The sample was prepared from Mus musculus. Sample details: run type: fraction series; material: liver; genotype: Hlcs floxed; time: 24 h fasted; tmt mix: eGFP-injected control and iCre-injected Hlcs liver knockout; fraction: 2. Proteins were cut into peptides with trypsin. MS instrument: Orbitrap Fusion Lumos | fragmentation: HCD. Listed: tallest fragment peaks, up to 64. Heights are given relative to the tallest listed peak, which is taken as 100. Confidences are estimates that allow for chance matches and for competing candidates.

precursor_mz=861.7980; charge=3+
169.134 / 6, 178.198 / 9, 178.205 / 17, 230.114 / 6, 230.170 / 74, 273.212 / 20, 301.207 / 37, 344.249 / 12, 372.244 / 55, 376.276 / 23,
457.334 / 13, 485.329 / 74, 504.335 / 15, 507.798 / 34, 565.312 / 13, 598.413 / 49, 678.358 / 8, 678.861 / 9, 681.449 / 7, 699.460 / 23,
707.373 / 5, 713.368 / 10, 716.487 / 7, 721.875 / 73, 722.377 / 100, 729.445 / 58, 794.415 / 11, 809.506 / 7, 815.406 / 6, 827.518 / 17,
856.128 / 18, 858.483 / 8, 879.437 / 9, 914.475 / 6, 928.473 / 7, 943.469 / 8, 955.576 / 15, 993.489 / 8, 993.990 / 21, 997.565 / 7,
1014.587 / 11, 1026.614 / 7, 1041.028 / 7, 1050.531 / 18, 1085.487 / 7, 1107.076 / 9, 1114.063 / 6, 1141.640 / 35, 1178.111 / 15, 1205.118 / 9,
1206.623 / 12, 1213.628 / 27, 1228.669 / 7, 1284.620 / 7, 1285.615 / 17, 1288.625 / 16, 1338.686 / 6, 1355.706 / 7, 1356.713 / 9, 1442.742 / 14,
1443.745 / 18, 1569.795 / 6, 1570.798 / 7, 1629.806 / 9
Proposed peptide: [TMT6plex]-AALLTQQADSPEDREPQQK[TMT6plex] (confidence 0.99)
PTMs: a TMT 6/10/11-plex tag on the N-terminus and a TMT 6/10/11-plex tag on K19; Molecular formula: C104[13C]8H185N29[15N]2O38; Calculated mass: 2582.3706 Da; Error: +0.6 ppm; Explained intensity: 78%; Bond coverage: 16 of 18; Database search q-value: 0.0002; Source protein: Zinc phosphodiesterase ELAC protein 2 (Elac2, Q80Y81); Protein positions: 788-806; Species: Mus musculus; Observed mass: 2582.372 Da; Stretches of unproven order: P11-E12, P16-Q17
Peaks accounted for:
y(1): 376.276
y(2): 504.335
y(4): 729.445
y(5): 858.483
y(6): 1014.587
y(6)++: 507.798
y(7)++: 565.312
y(9): 1355.706
y(9)++: 678.358
y(10): 1442.742
y(10)++: 721.875
y(15)++: 993.489
b(1): 301.207
b(2): 372.244
b(3): 485.329
b(4): 598.413
b(5): 699.460
b(6): 827.518
b(7): 955.576
b(8): 1026.614
b(9): 1141.640
b(10): 1228.669
b(13): 1569.795
y(6)-NH3: 997.565
y(9)-NH3: 1338.686
y(10)-NH3++: 713.368
y(16)-H2O++: 1041.028
b(5)-H2O: 681.449
b(6)-H2O: 809.506
a(1): 273.212
a(2): 344.249
a(3): 457.334
p-NH3+++: 856.128
TQ internal: 230.114
intact tag: 230.170
y(9)++ 13C: 678.861
y(10)++ 13C: 722.377
y(9) 13C: 1356.713
y(10) 13C: 1443.745
b(13) 13C: 1570.798